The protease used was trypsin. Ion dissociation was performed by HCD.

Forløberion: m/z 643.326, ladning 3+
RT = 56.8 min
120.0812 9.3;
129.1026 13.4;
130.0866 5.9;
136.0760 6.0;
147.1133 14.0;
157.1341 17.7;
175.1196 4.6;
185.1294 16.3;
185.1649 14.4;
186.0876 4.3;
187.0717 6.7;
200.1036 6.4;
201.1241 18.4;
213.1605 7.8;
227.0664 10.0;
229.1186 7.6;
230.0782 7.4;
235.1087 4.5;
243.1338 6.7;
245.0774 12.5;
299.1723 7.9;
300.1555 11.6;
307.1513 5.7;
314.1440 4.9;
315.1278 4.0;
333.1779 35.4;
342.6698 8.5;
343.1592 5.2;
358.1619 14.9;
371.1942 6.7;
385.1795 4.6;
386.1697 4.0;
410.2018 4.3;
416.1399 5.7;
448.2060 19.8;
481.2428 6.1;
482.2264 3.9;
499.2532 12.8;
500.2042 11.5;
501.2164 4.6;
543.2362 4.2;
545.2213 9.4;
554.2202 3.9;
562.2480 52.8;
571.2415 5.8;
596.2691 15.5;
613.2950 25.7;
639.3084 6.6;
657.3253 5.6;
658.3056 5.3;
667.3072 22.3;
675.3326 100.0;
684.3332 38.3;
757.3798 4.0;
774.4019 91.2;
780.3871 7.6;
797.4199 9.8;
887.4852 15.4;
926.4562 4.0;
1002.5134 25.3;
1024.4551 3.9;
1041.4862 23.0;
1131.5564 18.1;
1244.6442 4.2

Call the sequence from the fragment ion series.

The uncharged mass of the precursor at m/z 643.326 (3+) is 1926.956 Da.

y series, C-terminal end first, starting from the mass of water plus a proton (19.018):
y1 147.1133: +128.0955 = K
y ion 333.1779: +186.0646 = perhaps W, or A + D, or E + G (order unknown)
y ion 448.2060: +115.0281 = D
y ion 562.2480: +114.0420 = N
y ion 675.3326: +113.0846 = L/I
y ion 774.4019: +99.0693 = V
y ion 887.4852: +113.0833 = L/I
y ion 1002.5134: +115.0282 = D
y ion 1131.5564: +129.0430 = E
y ion 1244.6442: +113.0878 = L/I
Subtracting the last y ion from MH+: 683.32 = a gap (residues unknown)

In the b series, reading runs from the N-terminus and begins at a proton (1.007):
b2 185.1294: +184.1221 = perhaps A + L/I (order unknown)
b3 300.1555: +115.0261 = D
b4 371.1942: +71.0387 = A
b5 499.2532: +128.0590 = Q
b6 613.2950: +114.0418 = N
b7 684.3332: +71.0382 = A
b8 797.4199: +113.0867 = L/I
b9 926.4562: +129.0363 = E
b10 1041.4862: +115.0300 = D

That gives <gap 184.1221>DAQNALEDLVLND<gap 186.0646>K; these steps do not settle the rest. L stands for leucine or isoleucine, which have the same mass.

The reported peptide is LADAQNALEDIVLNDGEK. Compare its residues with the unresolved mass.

LA accounts for the 184.1221 gap (calc. 184.121).
GE accounts for the 186.0646 gap (calc. 186.064).
The whole peptide comes to 1926.953 Da, against 1926.956 measured.

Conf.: firm
Identified fragments:
| m/z | ion |
|---|---|
| 147.1133 | y1 |
| 333.1779 | y3 |
| 448.2060 | y4 |
| 562.2480 | y5 |
| 675.3326 | y6 |
| 774.4019 | y7 |
| 887.4852 | y8 |
| 1002.5134 | y9 |
| 1131.5564 | y10 |
| 1244.6442 | y11 |
| 185.1294 | b2 |
| 300.1555 | b3 |
| 371.1942 | b4 |
| 499.2532 | b5 |
| 613.2950 | b6 |
| 684.3332 | b7 |
| 797.4199 | b8 |
| 926.4562 | b9 |
| 1041.4862 | b10 |
| 129.1026 | y1-H2O |
| 130.0866 | y1-NH3 |
| 545.2213 | y5-NH3 |
| 657.3253 | y6-H2O |
| 658.3056 | y6-NH3 |
| 757.3798 | y7-NH3 |
| 481.2428 | b5-H2O |
| 482.2264 | b5-NH3 |
| 596.2691 | b6-NH3 |
| 667.3072 | b7-NH3 |
| 780.3871 | b8-NH3 |
| 1024.4551 | b10-NH3 |
| 157.1341 | a2 |
| 185.1649 | internal IV-CO |
| 186.0876 | internal NA |
| 187.0717 | internal AD |
| 200.1036 | internal AQ |
| 201.1241 | internal DI-CO |
| 213.1605 | internal IV |
| 227.0664 | internal ED-H2O |
| 229.1186 | internal DI |
| 230.0782 | internal ND |
| 243.1338 | internal LE |
| 245.0774 | internal ED |
| 299.1723 | internal NAL |
| 314.1440 | internal AQN |
| 358.1619 | internal LED |
| 386.1697 | internal ADAQ |
| 416.1399 | internal NDGE |